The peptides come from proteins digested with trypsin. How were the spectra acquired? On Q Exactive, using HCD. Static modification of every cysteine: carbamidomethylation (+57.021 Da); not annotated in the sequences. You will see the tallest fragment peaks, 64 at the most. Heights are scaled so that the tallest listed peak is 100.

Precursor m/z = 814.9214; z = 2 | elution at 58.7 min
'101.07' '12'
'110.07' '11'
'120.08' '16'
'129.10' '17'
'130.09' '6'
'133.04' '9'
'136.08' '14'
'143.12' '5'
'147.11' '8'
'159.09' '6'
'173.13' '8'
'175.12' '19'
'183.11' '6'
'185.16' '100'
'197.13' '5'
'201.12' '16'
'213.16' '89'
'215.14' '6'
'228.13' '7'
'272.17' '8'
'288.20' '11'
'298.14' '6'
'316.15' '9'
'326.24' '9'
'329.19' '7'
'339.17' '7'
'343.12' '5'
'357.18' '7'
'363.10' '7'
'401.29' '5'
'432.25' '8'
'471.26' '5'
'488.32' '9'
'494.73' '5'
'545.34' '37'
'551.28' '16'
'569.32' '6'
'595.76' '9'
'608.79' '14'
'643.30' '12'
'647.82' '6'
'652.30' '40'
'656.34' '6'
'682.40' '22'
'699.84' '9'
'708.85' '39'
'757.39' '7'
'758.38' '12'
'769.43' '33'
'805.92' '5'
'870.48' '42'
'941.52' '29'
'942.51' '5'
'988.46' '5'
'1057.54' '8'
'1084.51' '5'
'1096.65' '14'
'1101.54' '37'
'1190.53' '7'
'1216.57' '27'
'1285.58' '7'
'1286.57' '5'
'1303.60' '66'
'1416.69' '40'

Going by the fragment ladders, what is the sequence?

The precursor, m/z 814.9214 with charge state 2+, has neutral mass 1627.828 Da.

Reading the y ions from the C-terminus, with water plus a proton (19.018) as the start:
y2 288.20: +269.18 = a mass that would fit L/I + R
y3 401.29: +113.09 = L/I
y4 488.32: +87.03 = S
y5 545.34: +57.02 = G
y6 682.40: +137.06 = H
y7 769.43: +87.03 = S
y8 870.48: +101.05 = T
y9 941.52: +71.04 = A
y10 1101.54: +160.02 = C(+57.02)
y11 1216.57: +115.03 = D
y12 1303.60: +87.03 = S
y13 1416.69: +113.09 = L/I
Between the last y ion and the whole peptide (MH+): 212.15 = a mass that would fit L/I + V

b series, reading in from the N-terminus, initial value a proton (1.007):
b2 213.16: +212.15 = a mass that would fit L/I + V
b3 326.24: +113.08 = L/I
b ion 1084.51: +758.27 = unidentified residues

That gives {212.15}LSDCATSHGSL{269.18}; these steps do not settle the rest. L is written for L/I.

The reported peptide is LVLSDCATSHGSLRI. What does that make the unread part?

LV weighs 212.152, for the gap of 212.15.
RI weighs 269.185, for the gap of 269.18.
Its calculated mass is 1627.835 Da, and the precursor gives 1627.828.

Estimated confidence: 99%
Ions assigned:
  110.07 imm H
  133.04 imm C(cam)
  173.13 int LS-CO
  183.11 int LS-H2O
  185.16 a2
  201.12 int LS
  213.16 b2
  288.20 y2
  298.14 int LSD-H2O
  316.15 int LSD
  326.24 b3
  363.10 int SDC
  401.29 y3
  471.26 y9++
  488.32 y4
  545.34 y5
  551.28 y10++
  608.79 y11++
  643.30 y12-H2O++
  652.30 y12++
  682.40 y6
  699.84 y13-H2O++
  708.85 y13++
  758.38 y14++
  769.43 y7
  805.92 precursor-H2O++
  870.48 y8
  941.52 y9
  1084.51 b10
  1101.54 y10
  1216.57 y11
  1285.58 y12-H2O
  1286.57 y12-NH3
  1303.60 y12
  1416.69 y13